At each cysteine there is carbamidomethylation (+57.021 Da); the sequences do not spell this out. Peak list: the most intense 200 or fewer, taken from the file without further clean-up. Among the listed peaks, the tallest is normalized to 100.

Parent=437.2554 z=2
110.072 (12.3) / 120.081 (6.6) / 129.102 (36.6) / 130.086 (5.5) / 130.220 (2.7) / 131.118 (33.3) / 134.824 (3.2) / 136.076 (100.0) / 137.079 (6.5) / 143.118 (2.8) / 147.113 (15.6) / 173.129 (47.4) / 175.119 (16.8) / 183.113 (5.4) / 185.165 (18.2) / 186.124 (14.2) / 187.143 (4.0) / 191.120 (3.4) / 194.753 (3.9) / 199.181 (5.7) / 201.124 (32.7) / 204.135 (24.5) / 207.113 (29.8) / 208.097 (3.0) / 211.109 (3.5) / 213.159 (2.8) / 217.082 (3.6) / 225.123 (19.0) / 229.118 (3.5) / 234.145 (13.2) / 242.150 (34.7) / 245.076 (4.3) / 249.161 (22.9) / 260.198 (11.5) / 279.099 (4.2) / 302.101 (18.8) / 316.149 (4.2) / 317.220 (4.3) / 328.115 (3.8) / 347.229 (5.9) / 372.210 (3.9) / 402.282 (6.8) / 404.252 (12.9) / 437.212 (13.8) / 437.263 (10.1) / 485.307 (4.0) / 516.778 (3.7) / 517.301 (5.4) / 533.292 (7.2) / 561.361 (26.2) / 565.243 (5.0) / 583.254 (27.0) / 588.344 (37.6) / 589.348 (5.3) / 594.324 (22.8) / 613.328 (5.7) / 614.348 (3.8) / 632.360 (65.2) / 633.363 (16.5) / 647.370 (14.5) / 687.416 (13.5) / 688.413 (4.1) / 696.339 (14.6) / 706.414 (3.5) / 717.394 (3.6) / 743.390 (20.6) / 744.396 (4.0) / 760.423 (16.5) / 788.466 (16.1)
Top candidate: LQVESIGK (99%)
PTMs: none
Intensity explained: 31%
Backbone bonds with an ion: 7 of 7
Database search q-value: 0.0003
Protein: RNA-binding protein (BSQ49_07450, A0A3Q8CT25)
Fragment annotation:
y1-H2O	129.10
y1-NH3	130.09
y1	147.11
y2-H2O	186.12
y2	204.14
b2-NH3	225.12
b2	242.15
internal-VES	316.15
y3	317.22
y4	404.25
y5	533.29
y6-H2O	614.35
y6	632.36
y6 iso1	633.36
y7-NH3	743.39
y7-NH3 iso1	744.40
y7	760.42

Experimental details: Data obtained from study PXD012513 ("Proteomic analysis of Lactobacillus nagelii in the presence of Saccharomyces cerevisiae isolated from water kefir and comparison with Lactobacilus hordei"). Experimental condition: organism: Liquorilactobacillus hordei; strain: TMW 1.1822; material: whole culture cells; treatment: none (single culture); time: 10 hour; medium: water kefir medium. The enzyme used for digestion was trypsin. The instrument in this experiment was Q Exactive HF; ions were fragmented by HCD.